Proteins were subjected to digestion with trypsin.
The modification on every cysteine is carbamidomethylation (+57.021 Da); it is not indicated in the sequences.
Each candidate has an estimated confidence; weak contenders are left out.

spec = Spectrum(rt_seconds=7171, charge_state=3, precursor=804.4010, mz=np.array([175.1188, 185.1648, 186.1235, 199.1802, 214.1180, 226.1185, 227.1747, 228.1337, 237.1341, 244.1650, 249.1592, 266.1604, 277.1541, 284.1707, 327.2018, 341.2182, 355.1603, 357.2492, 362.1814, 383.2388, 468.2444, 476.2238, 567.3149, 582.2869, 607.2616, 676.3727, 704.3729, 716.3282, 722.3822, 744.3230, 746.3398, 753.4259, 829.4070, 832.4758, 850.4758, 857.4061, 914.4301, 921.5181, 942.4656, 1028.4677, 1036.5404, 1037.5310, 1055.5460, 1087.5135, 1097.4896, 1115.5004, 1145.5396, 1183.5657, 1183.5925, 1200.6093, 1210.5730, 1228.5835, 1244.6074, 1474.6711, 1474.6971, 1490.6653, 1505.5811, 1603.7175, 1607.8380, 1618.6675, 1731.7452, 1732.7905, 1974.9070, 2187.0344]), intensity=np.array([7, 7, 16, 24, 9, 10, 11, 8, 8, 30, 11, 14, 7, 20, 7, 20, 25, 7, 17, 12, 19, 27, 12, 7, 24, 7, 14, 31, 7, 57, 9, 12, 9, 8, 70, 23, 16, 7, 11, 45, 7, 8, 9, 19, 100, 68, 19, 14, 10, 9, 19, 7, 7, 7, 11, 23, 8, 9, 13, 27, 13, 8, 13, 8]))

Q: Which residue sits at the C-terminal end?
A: Lysine, symbol K.

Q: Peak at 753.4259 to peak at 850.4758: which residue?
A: For a gap of 97.0499, the match is proline (P), with residue mass 97.0528.

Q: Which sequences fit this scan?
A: (-17.03)-QIHNMHIGNSLFDAPGAEIVHK
Match confidence: almost certain, 99%

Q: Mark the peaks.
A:
- int(APG), 226.1185
- int(VH), 237.1341
- y2-18, 266.1604
- y2, 284.1707
- int(PGAE), 355.1603
- b3, 362.1814
- y3, 383.2388
- int(PGAEI), 468.2444
- b4, 476.2238
- int(PGAEIV), 567.3149
- b5, 607.2616
- a6, 716.3282
- b6, 744.3230
- y7, 753.4259
- a7, 829.4070
- y8, 850.4758
- b7, 857.4061
- b8, 914.4301
- y9, 921.5181
- b9, 1028.4677
- y10, 1036.5404
- a10, 1087.5135
- b10-18, 1097.4896
- b10, 1115.5004
- b11-18, 1210.5730
- b11, 1228.5835
- b13, 1490.6653

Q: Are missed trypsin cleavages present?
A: No site was missed.